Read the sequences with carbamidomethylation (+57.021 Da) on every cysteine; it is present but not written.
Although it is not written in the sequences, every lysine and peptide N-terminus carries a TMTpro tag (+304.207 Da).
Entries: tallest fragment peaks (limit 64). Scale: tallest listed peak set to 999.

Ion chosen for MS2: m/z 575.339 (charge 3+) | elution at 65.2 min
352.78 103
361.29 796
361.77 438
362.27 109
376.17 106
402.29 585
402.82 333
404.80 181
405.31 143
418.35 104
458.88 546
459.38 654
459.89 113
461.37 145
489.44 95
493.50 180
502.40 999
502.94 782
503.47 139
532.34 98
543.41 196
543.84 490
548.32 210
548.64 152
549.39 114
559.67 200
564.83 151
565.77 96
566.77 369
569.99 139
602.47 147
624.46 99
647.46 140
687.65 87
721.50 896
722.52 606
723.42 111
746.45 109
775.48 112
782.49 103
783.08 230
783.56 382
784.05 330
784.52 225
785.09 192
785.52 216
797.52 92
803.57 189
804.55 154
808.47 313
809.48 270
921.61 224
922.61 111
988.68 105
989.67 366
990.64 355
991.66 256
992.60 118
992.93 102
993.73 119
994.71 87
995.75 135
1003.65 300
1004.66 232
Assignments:
624.46	y6
721.50	y7 +P
361.29	y7^2+
808.47	y8 +S
404.80	y8^2+
921.61	y9 +I
461.37	y9^2+
376.17	b1 +A
803.57	b5
1003.65	b7 +IS
502.40	b7^2+
775.48	b13^2+ or a5
922.61	y9 isotope
1004.66	b7 isotope
Call: AQSLVISPPAPSPR (0.90)
Modified residues: only the fixed ones | Chemical formula: C71[13C]7H131N19[15N]2O22 | Explained intensity: 29% | Protein match: Proliferation marker protein Ki-67 (MKI67, P46013) | Organism: Homo sapiens | Order taken from the database: Q2-V5, P9-R14

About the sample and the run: The sample was obtained from Homo sapiens. Proteins were cut into peptides with trypsin. The peptide ions were fragmented by CID; the mass spectrometer was Orbitrap Fusion Lumos. MS2 resolution: low (0.5 m/z tolerance).